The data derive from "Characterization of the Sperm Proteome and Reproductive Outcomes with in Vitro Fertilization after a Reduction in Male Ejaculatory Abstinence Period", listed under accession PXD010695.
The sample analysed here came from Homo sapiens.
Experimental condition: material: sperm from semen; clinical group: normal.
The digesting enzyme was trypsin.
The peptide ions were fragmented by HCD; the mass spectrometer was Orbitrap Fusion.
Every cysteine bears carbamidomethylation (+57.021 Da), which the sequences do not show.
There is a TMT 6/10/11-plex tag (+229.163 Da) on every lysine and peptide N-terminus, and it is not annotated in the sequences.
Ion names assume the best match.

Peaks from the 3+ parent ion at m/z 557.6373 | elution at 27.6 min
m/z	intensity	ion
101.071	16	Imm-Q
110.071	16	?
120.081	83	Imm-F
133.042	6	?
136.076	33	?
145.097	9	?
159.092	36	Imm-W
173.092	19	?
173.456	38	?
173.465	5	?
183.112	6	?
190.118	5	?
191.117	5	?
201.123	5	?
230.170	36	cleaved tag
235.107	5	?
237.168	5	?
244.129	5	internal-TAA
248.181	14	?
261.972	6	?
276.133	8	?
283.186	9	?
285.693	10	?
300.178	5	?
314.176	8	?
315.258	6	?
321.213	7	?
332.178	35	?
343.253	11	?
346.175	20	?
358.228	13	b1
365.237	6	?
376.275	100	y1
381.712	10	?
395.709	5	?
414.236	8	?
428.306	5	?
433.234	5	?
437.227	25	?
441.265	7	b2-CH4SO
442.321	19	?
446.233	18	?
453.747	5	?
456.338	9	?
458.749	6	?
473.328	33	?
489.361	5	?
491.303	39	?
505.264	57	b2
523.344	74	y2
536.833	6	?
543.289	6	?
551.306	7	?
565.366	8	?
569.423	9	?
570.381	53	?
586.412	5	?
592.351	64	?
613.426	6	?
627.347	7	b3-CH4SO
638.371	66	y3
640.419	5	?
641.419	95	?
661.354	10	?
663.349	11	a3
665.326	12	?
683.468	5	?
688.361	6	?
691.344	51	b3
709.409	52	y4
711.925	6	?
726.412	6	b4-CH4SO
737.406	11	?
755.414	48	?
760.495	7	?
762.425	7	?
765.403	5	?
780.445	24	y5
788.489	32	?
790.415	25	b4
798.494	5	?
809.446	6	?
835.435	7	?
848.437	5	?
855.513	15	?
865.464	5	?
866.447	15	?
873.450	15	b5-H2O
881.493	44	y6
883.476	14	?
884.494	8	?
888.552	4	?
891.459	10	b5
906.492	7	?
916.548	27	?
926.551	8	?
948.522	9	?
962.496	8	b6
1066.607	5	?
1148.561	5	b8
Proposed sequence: QM[Oxidation]WVTAADFK
Estimated confidence: high, 99%
Mods: oxidation on M2
Error: -0.2 ppm
Explained intensity: 42%
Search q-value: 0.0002
Protein match: Actin-related protein T2 (ACTRT2, Q8TDY3)
Position in protein: 356-365
Measured neutral mass: 1669.890 Da
Apparently also in the isolation window: LVQAFQYTDK, 3+, precursor 557.66. Ions: 442.321 (b2), 491.303 (y2), 570.381 (b3), 592.351 (y3), 641.419 (b4), 755.414 (y4), 788.489 (b5), 883.476 (y5), 916.548 (b6)